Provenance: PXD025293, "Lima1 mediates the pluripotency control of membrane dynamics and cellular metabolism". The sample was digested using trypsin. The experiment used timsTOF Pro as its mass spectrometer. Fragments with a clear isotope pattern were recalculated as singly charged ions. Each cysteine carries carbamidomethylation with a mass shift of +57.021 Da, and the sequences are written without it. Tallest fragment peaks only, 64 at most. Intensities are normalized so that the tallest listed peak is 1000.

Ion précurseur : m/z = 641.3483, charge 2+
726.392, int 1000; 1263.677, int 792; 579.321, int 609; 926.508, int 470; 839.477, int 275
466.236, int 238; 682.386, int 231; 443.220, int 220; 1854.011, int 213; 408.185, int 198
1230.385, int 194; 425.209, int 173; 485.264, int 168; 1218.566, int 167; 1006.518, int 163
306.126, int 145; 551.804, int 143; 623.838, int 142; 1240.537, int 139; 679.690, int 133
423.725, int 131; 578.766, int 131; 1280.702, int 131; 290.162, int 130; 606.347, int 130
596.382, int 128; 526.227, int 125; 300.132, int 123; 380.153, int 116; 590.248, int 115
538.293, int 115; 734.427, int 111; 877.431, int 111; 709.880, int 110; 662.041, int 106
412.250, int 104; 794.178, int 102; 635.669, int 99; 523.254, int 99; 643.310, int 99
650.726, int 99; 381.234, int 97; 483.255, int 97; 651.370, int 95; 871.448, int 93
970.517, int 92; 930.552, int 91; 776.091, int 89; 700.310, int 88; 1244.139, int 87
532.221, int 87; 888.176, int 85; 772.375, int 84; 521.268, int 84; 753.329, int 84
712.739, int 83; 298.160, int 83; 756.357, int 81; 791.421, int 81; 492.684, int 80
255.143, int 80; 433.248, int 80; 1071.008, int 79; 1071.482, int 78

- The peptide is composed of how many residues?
  Its length is 11 residues.

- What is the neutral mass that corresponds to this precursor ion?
  Result 1280.682 Da; calc: (m/z − 1.00728) × 2.

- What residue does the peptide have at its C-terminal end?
  That is arginine (R).

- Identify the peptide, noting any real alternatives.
  1. QNLSIFLGSFR (high, 99%)

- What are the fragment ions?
  290.162 is y(5)(2+), 425.209 is b(4)-H2O, 443.220 is b(4), 466.236 is y(4), 538.293 is b(5)-H2O, 579.321 is y(5), 726.392 is y(6), 839.477 is y(7), 926.508 is y(8)